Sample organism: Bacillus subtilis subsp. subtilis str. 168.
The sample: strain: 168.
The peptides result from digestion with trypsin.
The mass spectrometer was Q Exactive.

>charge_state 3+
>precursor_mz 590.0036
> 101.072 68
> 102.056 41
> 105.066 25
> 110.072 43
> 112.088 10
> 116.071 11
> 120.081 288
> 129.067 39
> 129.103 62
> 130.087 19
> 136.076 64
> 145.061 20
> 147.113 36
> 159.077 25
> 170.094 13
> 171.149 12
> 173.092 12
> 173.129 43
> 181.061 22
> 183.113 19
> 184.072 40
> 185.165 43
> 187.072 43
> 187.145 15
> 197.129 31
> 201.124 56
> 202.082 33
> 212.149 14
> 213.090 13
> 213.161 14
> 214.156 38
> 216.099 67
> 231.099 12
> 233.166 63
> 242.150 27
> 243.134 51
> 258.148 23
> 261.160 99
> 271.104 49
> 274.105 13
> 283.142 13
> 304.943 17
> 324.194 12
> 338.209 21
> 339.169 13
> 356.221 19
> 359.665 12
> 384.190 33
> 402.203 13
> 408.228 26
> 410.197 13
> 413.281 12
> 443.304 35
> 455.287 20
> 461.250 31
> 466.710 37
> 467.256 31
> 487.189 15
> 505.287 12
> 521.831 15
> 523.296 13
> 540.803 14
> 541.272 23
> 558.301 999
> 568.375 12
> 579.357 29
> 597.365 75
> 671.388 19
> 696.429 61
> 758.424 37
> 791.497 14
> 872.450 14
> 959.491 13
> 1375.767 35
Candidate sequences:
#1 QLLELVLSNSIPANTR: 99%
Molecular formula: C77H134N22O25
Share of listed intensity explained: 60%
Backbone bonds with an ion: 9 of 15
Organism: Bacillus subtilis
Residues whose order the peaks leave open: Q1-L2, L3-L5, A13-R16
Fragment assignments: 101.072 (a1) | 102.056 (E immonium) | 112.088 (R-NH3 immonium) | 173.129 (int(LS-CO)) | 183.113 (int(LS-H2O)) | 184.072 (int(SN-H2O)) | 185.165 (int(LV-CO)) | 201.124 (int(LS)) | 202.082 (int(SN)) | 213.161 (int(LV)) | 214.156 (a2) | 216.099 (int(NT)) | 242.150 (b2) | 243.134 (int(LE)) | 283.142 (int(PAN)) | 338.209 (b3-NH3) | 356.221 (int(LLE)) | 384.190 (int(PANT)) | 402.203 (int(LSNS)) | 455.287 (int(LELV)) | 461.250 (y4) | 467.256 (b4-NH3) | 541.272 (y5-NH3) | 558.301 (y5) | 579.357 (b5-H2O) | 597.365 (b5) | 671.388 (y6) | 696.429 (b6) | 758.424 (y7) | 791.497 (b7-H2O) | 872.450 (y8) | 959.491 (y9)